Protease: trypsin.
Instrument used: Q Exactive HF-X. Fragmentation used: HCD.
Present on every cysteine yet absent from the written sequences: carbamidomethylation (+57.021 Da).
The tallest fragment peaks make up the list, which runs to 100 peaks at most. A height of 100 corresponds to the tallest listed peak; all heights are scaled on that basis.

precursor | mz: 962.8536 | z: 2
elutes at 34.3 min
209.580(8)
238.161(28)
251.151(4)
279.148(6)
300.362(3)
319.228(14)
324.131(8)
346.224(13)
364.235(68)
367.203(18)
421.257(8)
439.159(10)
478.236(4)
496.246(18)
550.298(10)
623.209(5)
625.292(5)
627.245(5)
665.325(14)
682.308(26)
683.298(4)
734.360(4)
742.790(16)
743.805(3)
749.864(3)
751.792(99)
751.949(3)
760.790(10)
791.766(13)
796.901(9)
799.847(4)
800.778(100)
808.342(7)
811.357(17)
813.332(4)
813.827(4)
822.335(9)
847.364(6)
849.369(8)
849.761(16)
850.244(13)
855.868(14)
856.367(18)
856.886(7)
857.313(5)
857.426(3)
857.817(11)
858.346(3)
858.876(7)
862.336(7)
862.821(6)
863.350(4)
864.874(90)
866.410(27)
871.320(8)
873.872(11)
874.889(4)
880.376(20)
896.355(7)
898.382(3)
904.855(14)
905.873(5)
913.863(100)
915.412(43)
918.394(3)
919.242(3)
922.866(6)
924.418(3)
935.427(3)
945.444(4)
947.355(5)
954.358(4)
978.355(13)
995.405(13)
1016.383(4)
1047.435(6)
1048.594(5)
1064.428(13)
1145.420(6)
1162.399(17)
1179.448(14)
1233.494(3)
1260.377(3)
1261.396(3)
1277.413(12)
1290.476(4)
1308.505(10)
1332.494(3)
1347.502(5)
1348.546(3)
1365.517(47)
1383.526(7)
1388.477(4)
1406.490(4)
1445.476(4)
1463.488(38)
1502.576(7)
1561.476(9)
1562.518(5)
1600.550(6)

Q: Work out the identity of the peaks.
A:
m/z 238.161: y2
m/z 367.203: y3
m/z 496.246: y4
m/z 625.292: y5
m/z 682.308: y6
m/z 811.357: y7
m/z 978.355: y8
m/z 1260.377: y10
m/z 1561.476: y13
m/z 849.761: y14^2+
m/z 364.235: b3
m/z 421.257: b4
m/z 550.298: b5
m/z 665.325: b6
m/z 947.355: b8
m/z 478.236: y4-18
m/z 880.376: y8-98
m/z 995.405: y9-98
m/z 1162.399: y10-98
m/z 1277.413: y11-98
m/z 1406.490: y12-98
m/z 1463.488: y13-98
m/z 1600.550: y14-98
m/z 800.778: y14-98^2+
m/z 857.313: y15-98^2+
m/z 346.224: b3-18
m/z 734.360: b7-98
m/z 849.369: b8-98
m/z 1016.383: b9-98
m/z 1145.420: b10-98
m/z 913.863: precursor-98^2+
m/z 251.151: internal-IH
m/z 324.131: internal-HGE
m/z 439.159: internal-HGED

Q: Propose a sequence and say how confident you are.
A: LIHGEDS[Phospho]DS[Phospho]EGEEEGR[Label:13C(6)]
Certainty: almost certain, 99%
Competing matches: -

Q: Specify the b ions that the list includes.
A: b3, b4, b5, b6 and b8.